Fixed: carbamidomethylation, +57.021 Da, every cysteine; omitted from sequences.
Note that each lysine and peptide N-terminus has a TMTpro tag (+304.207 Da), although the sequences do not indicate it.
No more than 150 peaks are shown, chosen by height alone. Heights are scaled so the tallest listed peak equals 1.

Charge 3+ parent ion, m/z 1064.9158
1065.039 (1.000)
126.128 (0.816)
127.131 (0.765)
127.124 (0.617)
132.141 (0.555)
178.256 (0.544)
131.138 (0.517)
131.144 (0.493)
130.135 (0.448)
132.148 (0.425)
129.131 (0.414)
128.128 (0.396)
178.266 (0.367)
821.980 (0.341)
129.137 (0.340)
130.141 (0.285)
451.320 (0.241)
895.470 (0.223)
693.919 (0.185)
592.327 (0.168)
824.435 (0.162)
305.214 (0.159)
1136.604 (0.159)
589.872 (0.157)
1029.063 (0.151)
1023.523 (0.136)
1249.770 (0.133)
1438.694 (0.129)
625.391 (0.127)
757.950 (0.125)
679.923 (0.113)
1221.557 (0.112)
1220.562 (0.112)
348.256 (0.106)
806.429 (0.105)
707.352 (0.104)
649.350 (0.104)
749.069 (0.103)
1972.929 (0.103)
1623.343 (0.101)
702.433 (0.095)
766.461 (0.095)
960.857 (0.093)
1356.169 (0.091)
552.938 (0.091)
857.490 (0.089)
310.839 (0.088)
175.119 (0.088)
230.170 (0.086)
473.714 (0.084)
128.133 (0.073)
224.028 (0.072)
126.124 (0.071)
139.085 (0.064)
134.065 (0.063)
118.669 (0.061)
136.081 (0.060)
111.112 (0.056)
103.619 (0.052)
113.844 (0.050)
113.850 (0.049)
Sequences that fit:
- KALQEAHQQALDDLQAEEDK [near certain, 99%]
Modified residues: only the fixed ones; Chemical formula: C119[13C]21H229N31[15N]6O46; Precursor mass error: +0.4 ppm; Backbone bonds with an ion: 11 of 19; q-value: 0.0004; Neutral mass: 3191.726 Da
Assigned peaks: [(126.124, "tag reporter"), (126.128, "tag reporter"), (127.124, "tag reporter"), (127.131, "tag reporter"), (128.128, "tag reporter"), (128.133, "tag reporter"), (129.131, "tag reporter"), (129.137, "tag reporter"), (130.135, "tag reporter"), (130.141, "tag reporter"), (131.138, "tag reporter"), (131.144, "tag reporter"), (132.141, "tag reporter"), (132.148, "tag reporter"), (305.214, "tag ion"), (451.320, "y(1)"), (589.872, "b(5)++"), (625.391, "b(6)++"), (693.919, "b(7)++"), (757.950, "b(8)++"), (806.429, "y(4)-H2O"), (821.980, "b(9)++"), (824.435, "y(4)"), (857.490, "b(10)++"), (895.470, "y(5)"), (1023.523, "y(6)"), (1029.063, "b(13)++"), (1136.604, "y(7)"), (1249.770, "b(6)")]

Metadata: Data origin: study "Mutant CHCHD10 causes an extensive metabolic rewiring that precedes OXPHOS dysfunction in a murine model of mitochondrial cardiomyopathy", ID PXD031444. Sample organism: Mus musculus. Sample details: material: heart. Digested with trypsin. MS/MS on Orbitrap Fusion Lumos, fragmentation by HCD.